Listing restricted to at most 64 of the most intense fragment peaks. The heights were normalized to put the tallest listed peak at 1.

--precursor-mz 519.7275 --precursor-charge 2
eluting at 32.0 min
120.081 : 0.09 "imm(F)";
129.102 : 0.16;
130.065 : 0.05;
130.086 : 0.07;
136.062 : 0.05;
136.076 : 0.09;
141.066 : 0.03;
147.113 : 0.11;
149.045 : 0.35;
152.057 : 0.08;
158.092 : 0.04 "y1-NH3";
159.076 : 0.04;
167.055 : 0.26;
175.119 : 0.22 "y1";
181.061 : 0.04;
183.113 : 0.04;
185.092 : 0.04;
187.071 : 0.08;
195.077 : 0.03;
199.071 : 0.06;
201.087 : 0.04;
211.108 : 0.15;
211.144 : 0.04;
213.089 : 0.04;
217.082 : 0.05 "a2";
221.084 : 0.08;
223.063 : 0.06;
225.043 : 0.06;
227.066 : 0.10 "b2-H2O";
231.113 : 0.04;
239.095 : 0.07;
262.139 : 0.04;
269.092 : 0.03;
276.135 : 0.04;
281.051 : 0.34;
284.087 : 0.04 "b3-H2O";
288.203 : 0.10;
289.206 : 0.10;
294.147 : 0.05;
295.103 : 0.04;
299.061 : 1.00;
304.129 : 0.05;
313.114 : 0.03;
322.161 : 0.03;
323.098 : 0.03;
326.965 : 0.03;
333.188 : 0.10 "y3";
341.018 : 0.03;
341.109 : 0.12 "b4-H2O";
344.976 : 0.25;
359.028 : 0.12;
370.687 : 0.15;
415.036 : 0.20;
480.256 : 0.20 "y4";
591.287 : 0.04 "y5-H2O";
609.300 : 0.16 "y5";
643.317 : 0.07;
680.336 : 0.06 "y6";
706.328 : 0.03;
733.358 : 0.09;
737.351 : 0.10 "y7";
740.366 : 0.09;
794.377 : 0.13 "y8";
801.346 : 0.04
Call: EDGGAEFSAR
Certainty: 0.99
Alternative assignments: nothing close
Modified residues: none
Theoretical neutral mass: 1037.4414 Da
Share of listed intensity explained: 22%
Bonds covered: 7 of 9
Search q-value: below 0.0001
Protein: G1/S-specific cyclin-E1 (CCNE1, P24864)
Position in protein: 18-27
Organism: Homo sapiens
Order not fixed by the main ion series: E1-D2, S8-A9

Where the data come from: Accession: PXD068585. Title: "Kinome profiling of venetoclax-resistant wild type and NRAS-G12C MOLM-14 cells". Species of origin: Homo sapiens. Sample conditions: strain: MOLM-14; material: cells; genotype: NRAS G12C; extract: multiplexed kinase inhibitor bead enrichment. Peptides were produced with trypsin as the protease. Fragmentation: HCD; instrument: Q Exactive HF.